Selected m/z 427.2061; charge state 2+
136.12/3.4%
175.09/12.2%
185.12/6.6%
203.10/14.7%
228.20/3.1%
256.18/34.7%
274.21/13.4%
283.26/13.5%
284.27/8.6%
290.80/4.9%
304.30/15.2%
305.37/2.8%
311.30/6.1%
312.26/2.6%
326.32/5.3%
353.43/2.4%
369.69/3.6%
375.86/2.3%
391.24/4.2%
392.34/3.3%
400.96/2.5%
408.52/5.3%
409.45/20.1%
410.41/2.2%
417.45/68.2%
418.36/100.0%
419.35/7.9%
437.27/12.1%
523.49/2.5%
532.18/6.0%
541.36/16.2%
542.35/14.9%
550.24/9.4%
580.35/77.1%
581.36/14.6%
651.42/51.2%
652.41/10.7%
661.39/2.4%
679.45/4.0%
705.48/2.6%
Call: DSAYIER (high, 99%)
Modifications: none; Calculated mass: 852.3977 Da; Intensity explained: 78%; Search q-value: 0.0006; Precursor neutral mass: 852.398 Da; Order not fixed by the main ion series: D1-S2
Ions assigned:
136.12/3.4% (Y immonium)
175.09/12.2% (a2 or y1)
185.12/6.6% (b2-18)
203.10/14.7% (b2)
228.20/3.1% (unknown)
256.18/34.7% (b3-18)
274.21/13.4% (b3)
283.26/13.5% (unknown)
284.27/8.6% (unknown)
290.80/4.9% (y4^2)
304.30/15.2% (y2)
305.37/2.8% (unknown)
311.30/6.1% (unknown)
312.26/2.6% (unknown)
326.32/5.3% (y5^2)
353.43/2.4% (unknown)
369.69/3.6% (unknown)
375.86/2.3% (unknown)
391.24/4.2% (unknown)
392.34/3.3% (unknown)
400.96/2.5% (unknown)
408.52/5.3% (unknown)
409.45/20.1% (unknown)
410.41/2.2% (unknown)
417.45/68.2% (y3)
418.36/100.0% (precursor-18^2)
419.35/7.9% (unknown)
437.27/12.1% (b4)
523.49/2.5% (unknown)
532.18/6.0% (unknown)
541.36/16.2% (unknown)
542.35/14.9% (unknown)
550.24/9.4% (b5)
580.35/77.1% (y4)
581.36/14.6% (y4 13C)
651.42/51.2% (y5)
652.41/10.7% (y5 13C)
661.39/2.4% (b6-18)
679.45/4.0% (b6)
705.48/2.6% (unknown)

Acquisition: The enzyme used for digestion was trypsin. Fragments were measured at unit resolution, so match them within 0.5 m/z.